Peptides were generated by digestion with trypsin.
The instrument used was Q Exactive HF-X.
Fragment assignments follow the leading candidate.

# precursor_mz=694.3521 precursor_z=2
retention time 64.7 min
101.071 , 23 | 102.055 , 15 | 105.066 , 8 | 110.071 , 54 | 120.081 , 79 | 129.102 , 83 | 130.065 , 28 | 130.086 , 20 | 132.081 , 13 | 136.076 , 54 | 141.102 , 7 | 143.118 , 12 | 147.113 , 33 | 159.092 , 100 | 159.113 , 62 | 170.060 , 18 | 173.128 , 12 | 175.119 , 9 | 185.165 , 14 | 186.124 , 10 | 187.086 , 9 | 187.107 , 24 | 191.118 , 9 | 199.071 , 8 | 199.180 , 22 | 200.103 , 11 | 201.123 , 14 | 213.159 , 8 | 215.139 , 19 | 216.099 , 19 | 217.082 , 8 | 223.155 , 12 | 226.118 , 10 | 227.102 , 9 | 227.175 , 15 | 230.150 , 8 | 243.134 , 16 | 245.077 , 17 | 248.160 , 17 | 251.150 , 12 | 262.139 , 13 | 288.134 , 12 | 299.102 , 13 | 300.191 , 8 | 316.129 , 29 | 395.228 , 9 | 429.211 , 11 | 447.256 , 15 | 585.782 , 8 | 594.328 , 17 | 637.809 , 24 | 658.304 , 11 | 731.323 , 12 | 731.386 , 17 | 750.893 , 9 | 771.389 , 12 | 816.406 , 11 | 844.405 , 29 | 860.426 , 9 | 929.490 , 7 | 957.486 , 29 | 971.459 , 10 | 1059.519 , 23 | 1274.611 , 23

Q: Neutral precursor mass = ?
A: Applying (m/z − 1.00728) × 2 yields 1386.690 Da.

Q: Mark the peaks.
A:
mz,ion
129.102,y1-H2O
120.081,imm. F
110.071,imm. H
147.113,y1
637.809,y11++
101.071,imm. Q
1059.519,y9
1274.611,y11
130.086,y1-NH3
594.328,y5
731.386,y6
447.256,y4
102.055,imm. E
201.123,b2
262.139,y2
173.128,a2
971.459,y8-NH3
860.426,y7
585.782,y10-NH3++

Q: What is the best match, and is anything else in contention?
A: LSQAQEHFGKDK
ID confidence: 99%
Also possible: -

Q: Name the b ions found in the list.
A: b2.

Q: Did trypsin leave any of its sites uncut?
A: 1, located after K10.

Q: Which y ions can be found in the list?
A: y1, y2, y4, y5, y6, y7, y9 and y11.